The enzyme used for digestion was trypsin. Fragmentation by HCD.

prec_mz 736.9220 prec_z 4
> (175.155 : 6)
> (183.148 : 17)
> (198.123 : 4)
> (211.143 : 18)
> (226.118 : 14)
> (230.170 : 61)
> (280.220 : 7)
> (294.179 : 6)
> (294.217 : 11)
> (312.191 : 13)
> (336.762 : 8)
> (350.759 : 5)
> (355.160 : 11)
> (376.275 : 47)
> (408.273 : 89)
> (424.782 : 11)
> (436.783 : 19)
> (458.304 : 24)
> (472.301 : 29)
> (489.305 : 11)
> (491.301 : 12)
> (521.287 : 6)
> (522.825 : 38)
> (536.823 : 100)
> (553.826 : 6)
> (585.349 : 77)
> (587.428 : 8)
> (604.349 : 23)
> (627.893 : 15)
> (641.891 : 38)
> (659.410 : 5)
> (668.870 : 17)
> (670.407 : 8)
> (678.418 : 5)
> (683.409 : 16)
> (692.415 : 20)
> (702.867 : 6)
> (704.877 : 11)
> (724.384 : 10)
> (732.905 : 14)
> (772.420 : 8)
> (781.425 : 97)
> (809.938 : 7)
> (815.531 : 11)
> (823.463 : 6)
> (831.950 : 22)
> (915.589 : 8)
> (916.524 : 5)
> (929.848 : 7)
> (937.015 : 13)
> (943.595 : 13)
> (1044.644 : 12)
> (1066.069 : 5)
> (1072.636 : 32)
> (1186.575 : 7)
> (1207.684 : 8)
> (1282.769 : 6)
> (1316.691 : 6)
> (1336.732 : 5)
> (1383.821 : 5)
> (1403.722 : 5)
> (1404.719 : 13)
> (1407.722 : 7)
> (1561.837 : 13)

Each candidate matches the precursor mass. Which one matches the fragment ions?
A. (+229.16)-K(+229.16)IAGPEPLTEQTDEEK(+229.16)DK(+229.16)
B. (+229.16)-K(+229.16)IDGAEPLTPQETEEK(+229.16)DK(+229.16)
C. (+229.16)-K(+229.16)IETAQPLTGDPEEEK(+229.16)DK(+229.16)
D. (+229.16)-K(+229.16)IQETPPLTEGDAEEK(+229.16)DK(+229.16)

Answer: B

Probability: 0.99
Explained peaks:
376.275 y1+
491.301 y2+
424.782 y3++
489.305 y4++
553.826 y5++
1207.684 y6+
604.349 y6++
1336.732 y7+
668.870 y7++
732.905 y8++
1561.837 y9+
781.425 y9++
521.287 y9+++
831.950 y10++
937.015 y12++
587.428 b1+
294.217 b1++
350.759 b2++
815.531 b3+
408.273 b3++
436.783 b4++
943.595 b5+
472.301 b5++
1072.636 b6+
536.823 b6++
585.349 b7++
1282.769 b8+
641.891 b8++
1383.821 b9+
692.415 b9++
724.384 y8-NH3++
772.420 y9-H2O++
683.409 b9-H2O++
1044.644 a6+
183.148 internal PL-CO
198.123 internal PQ-CO
211.143 internal PL
226.118 internal PQ
294.179 internal PLT-H2O
312.191 internal PLT
355.160 internal PQE
230.170 whole tag